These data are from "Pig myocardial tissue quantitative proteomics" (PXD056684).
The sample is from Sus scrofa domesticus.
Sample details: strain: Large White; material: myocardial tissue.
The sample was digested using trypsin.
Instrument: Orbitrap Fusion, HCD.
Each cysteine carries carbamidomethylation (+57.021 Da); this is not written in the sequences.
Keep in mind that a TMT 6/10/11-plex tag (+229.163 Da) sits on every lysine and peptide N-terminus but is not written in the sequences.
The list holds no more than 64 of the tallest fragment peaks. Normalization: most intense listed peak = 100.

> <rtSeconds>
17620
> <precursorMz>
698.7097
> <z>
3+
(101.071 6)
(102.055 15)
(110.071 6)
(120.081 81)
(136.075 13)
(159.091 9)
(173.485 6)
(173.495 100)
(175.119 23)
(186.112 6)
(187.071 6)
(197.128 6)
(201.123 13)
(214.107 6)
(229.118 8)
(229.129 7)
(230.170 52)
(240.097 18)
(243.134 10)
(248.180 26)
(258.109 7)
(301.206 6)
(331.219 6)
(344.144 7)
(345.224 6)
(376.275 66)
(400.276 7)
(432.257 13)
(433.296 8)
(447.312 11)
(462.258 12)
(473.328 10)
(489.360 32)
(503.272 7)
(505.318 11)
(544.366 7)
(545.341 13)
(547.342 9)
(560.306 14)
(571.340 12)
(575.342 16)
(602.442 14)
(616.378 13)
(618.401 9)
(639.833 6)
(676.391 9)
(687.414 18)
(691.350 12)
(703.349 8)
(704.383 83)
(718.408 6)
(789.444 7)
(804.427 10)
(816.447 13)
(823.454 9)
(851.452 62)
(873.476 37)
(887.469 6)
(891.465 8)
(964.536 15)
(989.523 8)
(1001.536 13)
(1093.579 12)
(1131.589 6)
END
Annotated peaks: 101.071 = Imm-Q; 102.055 = Imm-E; 120.081 = Imm-F; 175.119 = y1; 187.071 = int(GE); 201.123 = int(LS); 229.129 = y2-17; 230.170 = cleaved tag; 240.097 = int(EQ-18); 243.134 = int(LE); 258.109 = int(EQ); 331.219 = b1; 345.224 = y3; 432.257 = y4; 462.258 = b2; 545.341 = y5; 547.342 = a3; 575.342 = b3; 616.378 = y6; 676.391 = a4; 687.414 = y7; 704.383 = b4; 823.454 = a5; 851.452 = b5; 873.476 = y9; 964.536 = b6; 1001.536 = y10; 1093.579 = b7
Call: TMLEFLEQGEAALSVAR - very high
Modifications: only the fixed ones; Formula: C89[13C]4H153N22[15N]O29S; Precursor mass error: +2.0 ppm; Explained intensity: 54%; Precursor neutral mass: 2093.107 Da